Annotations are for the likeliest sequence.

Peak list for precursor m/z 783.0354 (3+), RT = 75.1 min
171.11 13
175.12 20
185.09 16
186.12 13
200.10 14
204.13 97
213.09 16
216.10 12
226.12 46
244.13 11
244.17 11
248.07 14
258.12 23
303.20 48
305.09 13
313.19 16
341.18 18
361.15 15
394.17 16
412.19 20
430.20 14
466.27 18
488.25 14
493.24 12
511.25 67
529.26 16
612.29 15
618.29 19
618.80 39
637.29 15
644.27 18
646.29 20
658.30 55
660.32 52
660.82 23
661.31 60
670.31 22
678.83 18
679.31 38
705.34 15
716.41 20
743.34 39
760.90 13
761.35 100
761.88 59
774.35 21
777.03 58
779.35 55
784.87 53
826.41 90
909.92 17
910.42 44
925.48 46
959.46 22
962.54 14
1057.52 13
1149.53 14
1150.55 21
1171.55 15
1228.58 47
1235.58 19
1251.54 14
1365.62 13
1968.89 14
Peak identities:
761.35 → b14²⁺
204.13 → y2
826.41 → y7
511.25 → b5-H2O
777.03 → precursor-H2O³⁺
779.35 → b7
784.87 → y14²⁺
303.20 → y3
1228.58 → y11
925.48 → y8
670.31 → y12-NH3²⁺
959.46 → y17²⁺
412.19 → b4-H2O
646.29 → b12²⁺
644.27 → PDKGDM internal
341.18 → PDK internal
678.83 → y12²⁺
466.27 → y4
909.92 → y16²⁺
185.09 → PD-CO internal
529.26 → b5
213.09 → PD internal
637.29 → b12-H2O²⁺
361.15 → SC[Carbamidomethyl]L internal
1171.55 → y10
430.20 → b4
248.07 → SC[Carbamidomethyl] internal
186.12 → y2-H2O
244.13 → DK internal
Best candidate: EGDKVSYPDKGDMVSC[Carbamidomethyl]LYVGK - 0.99
Modified residues: carbamidomethylation on C16 | Molecular formula: C101H159N25O35S2 | Calculated mass: 2346.0872 Da | Bond coverage: 12 of 20 | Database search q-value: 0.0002 | Protein match: peptidylprolyl isomerase (NEMVEDRAFT_v1g129106, A7SRS8) | Species: Nematostella vectensis

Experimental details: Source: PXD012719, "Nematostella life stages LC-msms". The sample material stems from Nematostella vectensis. Digestion protease: trypsin. Measured on Q Exactive (HCD).